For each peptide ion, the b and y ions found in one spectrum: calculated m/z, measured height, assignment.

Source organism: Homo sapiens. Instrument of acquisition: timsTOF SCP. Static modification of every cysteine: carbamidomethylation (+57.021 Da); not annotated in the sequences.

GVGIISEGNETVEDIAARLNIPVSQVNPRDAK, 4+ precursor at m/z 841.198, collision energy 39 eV
mz[327.203]=39 = b4+
mz[400.225]=11 = y7++
mz[440.287]=100 = b5+
mz[527.319]=50 = b6+
mz[586.331]=36 = y5+
mz[605.831]=67 = y11++
mz[656.361]=45 = b7+
mz[700.374]=49 = y6+
mz[713.383]=33 = b8+
mz[799.442]=49 = y7+
mz[925.024]=65 = y17++
mz[927.501]=25 = y8+
mz[1014.533]=38 = y9+
mz[1020.024]=53 = b20++
mz[1103.601]=95 = y20++
mz[1113.601]=24 = y10+
mz[1210.654]=19 = y11+

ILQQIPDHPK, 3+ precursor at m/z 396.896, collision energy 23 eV
mz[227.175]=18 = b2+
mz[244.166]=14 = y2+
mz[297.156]=23 = y5++
mz[355.234]=12 = b3+
mz[381.224]=18 = y3+
mz[473.261]=20 = b8++
mz[481.756]=22 = y8++
mz[483.293]=21 = b4+
mz[496.251]=20 = y4+
mz[538.298]=19 = y9++
mz[593.304]=100 = y5+
mz[596.377]=12 = b5+
mz[706.388]=32 = y6+
mz[834.447]=11 = y7+
mz[962.505]=25 = y8+

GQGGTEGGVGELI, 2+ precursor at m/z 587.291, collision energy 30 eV
mz[530.221]=53 = b6+
mz[743.332]=100 = b9+
mz[800.353]=60 = b10+
mz[929.396]=75 = b11+
mz[988.495]=18 = y11+

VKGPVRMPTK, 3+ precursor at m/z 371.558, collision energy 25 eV
mz[345.213]=42 = y3+
mz[382.245]=76 = b4+
mz[414.742]=79 = y7++
mz[443.252]=77 = y8++
mz[481.313]=79 = b5+
mz[507.300]=100 = y9++
mz[632.355]=100 = y5+
mz[731.423]=40 = y6+
mz[828.476]=67 = y7+
mz[885.497]=42 = y8+

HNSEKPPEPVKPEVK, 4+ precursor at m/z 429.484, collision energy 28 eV
mz[236.642]=100 = y4++
mz[246.181]=53 = y2+
mz[252.109]=56 = b2+
mz[339.141]=81 = b3+
mz[347.169]=60 = b6++
mz[375.224]=64 = y3+
mz[395.696]=87 = b7++
mz[398.750]=78 = y7++
mz[460.217]=77 = b8++
mz[468.184]=43 = b4+
mz[472.277]=80 = y4+
mz[508.743]=66 = b9++
mz[511.798]=62 = y9++
mz[558.278]=69 = b10++
mz[560.324]=100 = y10++
mz[596.279]=64 = b5+
mz[600.372]=54 = y5+
mz[622.325]=36 = b11++
mz[693.331]=49 = b6+
mz[699.440]=30 = y6+
mz[732.409]=38 = y13++
mz[796.493]=60 = y7+
mz[919.427]=44 = b8+
mz[925.535]=53 = y8+
mz[1119.641]=67 = y10+

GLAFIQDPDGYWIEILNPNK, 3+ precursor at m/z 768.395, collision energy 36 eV
mz[242.150]=23 = b3+
mz[261.156]=35 = y2+
mz[349.713]=22 = y6++
mz[358.208]=98 = y3+
mz[389.218]=40 = b4+
mz[470.777]=27 = y8++
mz[472.251]=100 = y4+
mz[502.302]=30 = b5+
mz[563.816]=17 = y9++
mz[585.336]=83 = y5+
mz[630.361]=32 = b6+
mz[698.420]=37 = y6+
mz[745.388]=16 = b7+
mz[779.899]=37 = y13++
mz[827.462]=89 = y7+
mz[837.412]=16 = y14++
mz[842.441]=14 = b8+
mz[901.441]=2 = y15++
mz[940.546]=52 = y8+
mz[957.468]=9 = b9+
mz[1014.489]=15 = b10+
mz[1126.625]=21 = y9+
mz[1177.552]=6 = b11+
mz[1289.689]=2 = y10+
mz[1363.632]=14 = b12+
mz[1461.737]=11 = y12+
mz[1605.758]=10 = b14+

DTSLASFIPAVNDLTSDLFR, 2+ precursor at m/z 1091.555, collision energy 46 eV
mz[435.271]=61 = y3+
mz[637.330]=86 = y5+
mz[722.336]=100 = b7+
mz[835.420]=63 = b8+
mz[932.472]=72 = b9+
mz[1080.532]=88 = y9+
mz[1179.600]=11 = y10+
mz[1347.690]=78 = y12+

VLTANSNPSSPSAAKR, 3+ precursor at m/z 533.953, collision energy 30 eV
mz[358.706]=61 = y7++
mz[532.320]=56 = y5+
mz[551.286]=45 = y11++
mz[629.373]=100 = y6+
mz[716.405]=60 = y7+
mz[750.892]=65 = y15++
mz[803.437]=44 = y8+
mz[884.447]=67 = b9+
mz[900.490]=63 = y9+

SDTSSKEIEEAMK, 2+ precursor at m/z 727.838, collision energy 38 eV
mz[278.153]=45 = y2+
mz[304.114]=76 = b3+
mz[349.190]=77 = y3+
mz[391.146]=37 = b4+
mz[478.178]=61 = b5+
mz[478.233]=97 = y4+
mz[606.273]=49 = b6+
mz[607.276]=31 = y5+
mz[720.360]=37 = y6+
mz[735.316]=6 = b7+
mz[848.400]=20 = b8+
mz[849.402]=100 = y7+
mz[977.442]=35 = b9+
mz[977.497]=13 = y8+
mz[1064.529]=41 = y9+
mz[1106.485]=49 = b10+
mz[1151.561]=41 = y10+
mz[1177.522]=37 = b11+

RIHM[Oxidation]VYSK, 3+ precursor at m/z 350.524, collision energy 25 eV
mz[234.145]=36 = y2+
mz[270.192]=24 = b2+
mz[327.181]=24 = b5++
mz[397.208]=6 = y3+
mz[407.251]=100 = b3+
mz[496.277]=48 = y4+
mz[554.287]=26 = b4+
mz[653.355]=13 = b5+

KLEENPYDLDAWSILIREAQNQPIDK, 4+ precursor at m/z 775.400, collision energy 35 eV
mz[242.186]=50 = b2+
mz[356.187]=77 = b6++
mz[371.229]=59 = b3+
mz[421.722]=52 = y7++
mz[437.719]=90 = b7++
mz[472.277]=75 = y4+
mz[495.232]=63 = b8++
mz[500.271]=31 = b4+
mz[599.812]=24 = y10++
mz[600.335]=64 = y5+
mz[609.288]=90 = b10++
mz[614.314]=38 = b5+
mz[644.806]=56 = b11++
mz[656.354]=69 = y11++
mz[712.896]=82 = y12++
mz[714.378]=36 = y6+
mz[769.438]=54 = y13++
mz[812.954]=63 = y14++
mz[874.430]=79 = b7+
mz[905.994]=100 = y15++
mz[941.513]=62 = y16++
mz[989.457]=54 = b8+
mz[999.026]=60 = y17++
mz[1102.542]=30 = b9+
mz[1288.606]=26 = b11+
mz[1300.161]=6 = y22++